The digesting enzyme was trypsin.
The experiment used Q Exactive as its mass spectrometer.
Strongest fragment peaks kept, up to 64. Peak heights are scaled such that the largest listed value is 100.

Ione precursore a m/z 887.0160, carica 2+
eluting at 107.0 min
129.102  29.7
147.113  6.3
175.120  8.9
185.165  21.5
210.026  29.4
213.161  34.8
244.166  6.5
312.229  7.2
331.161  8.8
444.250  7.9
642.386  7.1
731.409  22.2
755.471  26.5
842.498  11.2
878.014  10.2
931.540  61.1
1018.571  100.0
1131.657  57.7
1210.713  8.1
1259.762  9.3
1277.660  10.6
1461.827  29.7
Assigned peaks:
y1 +R	175.120
y8	931.540
y9 +S	1018.571
y10 +L	1131.657
y11 +K	1259.762
y13 +SD	1461.827
y13(2+)	731.409
b2 +VL	213.161
b3 +V	312.229
b6 +SDK	642.386
b7 +L	755.471
b8 +S	842.498
b12	1210.713
a2	185.165
parent-H2O(2+)	878.014
SDK internal	331.161
SDKL internal	444.250
Suggested sequence: VLVSDKLSPTAVQIFR
P(correct): 0.99
Mods: none; Elemental formula: C81H137N21O23; Theoretical neutral mass: 1772.0196 Da; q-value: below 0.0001; Measured neutral mass: 1772.017 Da